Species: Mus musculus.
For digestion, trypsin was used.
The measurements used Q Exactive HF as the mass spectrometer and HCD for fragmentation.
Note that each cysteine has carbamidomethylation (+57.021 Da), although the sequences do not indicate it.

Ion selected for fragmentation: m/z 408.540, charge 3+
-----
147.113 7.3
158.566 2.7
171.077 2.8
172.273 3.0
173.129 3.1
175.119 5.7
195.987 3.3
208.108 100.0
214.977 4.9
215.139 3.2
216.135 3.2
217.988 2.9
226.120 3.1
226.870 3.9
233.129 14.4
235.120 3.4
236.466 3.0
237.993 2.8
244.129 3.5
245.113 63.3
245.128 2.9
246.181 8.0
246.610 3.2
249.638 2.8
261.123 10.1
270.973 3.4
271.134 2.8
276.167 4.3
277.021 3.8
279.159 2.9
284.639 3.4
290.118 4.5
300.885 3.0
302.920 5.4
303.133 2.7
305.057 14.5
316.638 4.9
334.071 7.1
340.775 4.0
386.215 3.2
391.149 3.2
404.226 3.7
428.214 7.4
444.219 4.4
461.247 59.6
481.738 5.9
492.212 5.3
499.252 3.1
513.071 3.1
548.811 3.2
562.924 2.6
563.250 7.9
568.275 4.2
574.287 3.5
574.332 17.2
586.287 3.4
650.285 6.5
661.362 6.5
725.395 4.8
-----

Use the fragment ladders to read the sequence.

With a charge of 3+, the precursor at m/z 408.540 amounts to 1222.598 Da as a neutral molecule.

From the C-terminus, the y series, with water plus one proton (19.018) as its origin:
y1 175.119: +156.101 = R
y2 276.167: +101.048 = T
y3 404.226: +128.059 = Q
y4 461.247: +57.021 = G
y5 574.332: +113.085 = L/I
y6 661.362: +87.030 = S
Subtracting the last y ion from MH+: 562.24 = a stretch of undetermined residues

b series | from N-terminus | start H+ (1.007):
b2 244.129: +243.122 = possibly D + K, or R + S
b4 492.212: +248.083 = possibly M(+15.99) + T
b5 563.250: +71.038 = A
b6 650.285: +87.035 = S

From these steps alone: [gap 243.122][gap 248.083]ASLGQTR. I and L are not distinguished.

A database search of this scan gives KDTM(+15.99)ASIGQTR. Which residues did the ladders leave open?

- KD: calculated 243.122, observed 243.122
- TM(+15.99): calculated 248.083, observed 248.083
Its calculated mass is 1222.598 Da, and the precursor gives 1222.598.

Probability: 0.99
Fragment matches:
175.12 → y_1+
216.14 → a_2+
226.12 → b_2-H2O+
244.13 → b_2+
246.61 → b_4++
276.17 → y_2+
279.16 → y_5-NH3++
316.64 → b_6-H2O++
386.22 → y_3-H2O+
404.23 → y_3+
428.21 → b_4-CH4SO+
444.22 → y_4-NH3+
461.25 → y_4+
481.74 → y_9-H2O++
492.21 → b_4+
499.25 → b_5-CH4SO+
563.25 → b_5+
574.33 → y_5+
586.29 → b_6-CH4SO+
650.29 → b_6+
661.36 → y_6+